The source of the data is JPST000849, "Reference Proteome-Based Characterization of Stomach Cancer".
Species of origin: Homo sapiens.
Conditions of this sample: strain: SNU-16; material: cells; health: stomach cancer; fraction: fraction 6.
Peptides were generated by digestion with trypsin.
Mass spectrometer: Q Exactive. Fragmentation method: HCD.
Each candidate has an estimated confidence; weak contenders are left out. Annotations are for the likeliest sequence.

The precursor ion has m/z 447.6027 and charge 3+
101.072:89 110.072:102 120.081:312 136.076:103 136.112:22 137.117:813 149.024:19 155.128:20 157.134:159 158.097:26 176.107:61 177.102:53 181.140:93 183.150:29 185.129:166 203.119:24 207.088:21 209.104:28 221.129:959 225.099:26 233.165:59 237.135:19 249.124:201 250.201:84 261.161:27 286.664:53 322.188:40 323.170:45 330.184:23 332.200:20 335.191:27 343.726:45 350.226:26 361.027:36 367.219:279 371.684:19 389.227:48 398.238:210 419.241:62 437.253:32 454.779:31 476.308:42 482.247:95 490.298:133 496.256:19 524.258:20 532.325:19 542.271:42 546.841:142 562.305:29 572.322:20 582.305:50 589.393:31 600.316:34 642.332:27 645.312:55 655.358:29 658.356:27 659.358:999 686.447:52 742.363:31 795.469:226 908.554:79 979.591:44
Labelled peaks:
y(1)	155.13
y(4)	476.31
y(5)	589.39
y(6)	686.45
y(6)++	343.73
b(4)	542.27
b(5)	655.36
y(1)-H2O	137.12
y(2)-H2O	250.20
b(4)-H2O	524.26
H immonium	110.07
F immonium	120.08
Peptide candidates:
- K(+8)FEEIPIAHIK(+8) | 65%